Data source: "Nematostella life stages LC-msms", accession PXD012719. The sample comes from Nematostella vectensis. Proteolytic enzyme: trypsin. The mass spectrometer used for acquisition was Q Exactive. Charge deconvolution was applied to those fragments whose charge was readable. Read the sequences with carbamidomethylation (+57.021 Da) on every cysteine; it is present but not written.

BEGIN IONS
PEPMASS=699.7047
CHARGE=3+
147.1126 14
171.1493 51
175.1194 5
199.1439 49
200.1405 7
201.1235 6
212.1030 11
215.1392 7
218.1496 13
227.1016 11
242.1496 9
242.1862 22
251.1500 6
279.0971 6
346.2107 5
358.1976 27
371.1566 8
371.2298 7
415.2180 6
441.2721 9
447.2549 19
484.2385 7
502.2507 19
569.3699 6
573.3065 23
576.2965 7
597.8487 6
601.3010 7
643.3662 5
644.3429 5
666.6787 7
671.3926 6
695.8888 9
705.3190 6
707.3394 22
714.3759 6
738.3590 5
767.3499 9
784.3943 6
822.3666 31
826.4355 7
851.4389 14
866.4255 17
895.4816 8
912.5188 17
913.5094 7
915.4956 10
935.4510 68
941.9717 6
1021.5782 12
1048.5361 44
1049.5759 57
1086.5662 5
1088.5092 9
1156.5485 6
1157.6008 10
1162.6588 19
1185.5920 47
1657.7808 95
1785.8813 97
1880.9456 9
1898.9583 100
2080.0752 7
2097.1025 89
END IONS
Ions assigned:
147.1126: y1
171.1493: a2
199.1439: b2
200.1405: y2-H2O
201.1235: y2-NH3
218.1496: y2
242.1862: int LK
251.1500: int HL
346.2107: y3
447.2549: y4
576.2965: y5
666.6787: y18 3+
695.8888: b13 2+
707.3394: y6
822.3666: y7
895.4816: b9-NH3
912.5188: b9
935.4510: y8
1021.5782: a10
1048.5361: y9
1049.5759: b10
1162.6588: b11
1185.5920: y10
1657.7808: y15
1785.8813: y16
1880.9456: y17-H2O
1898.9583: y17
2097.1025: parent
Candidate: VVLKGENTAHLLDMETQAK - 0.99
Elemental formula: C90H153N25O30S
Mass error: -0.6 ppm
Cleavages seen: 14 of 18
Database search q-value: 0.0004
Taxon: Nematostella vectensis
Precursor neutral mass: 2096.092 Da
Residues the ladder does not order: G5-A9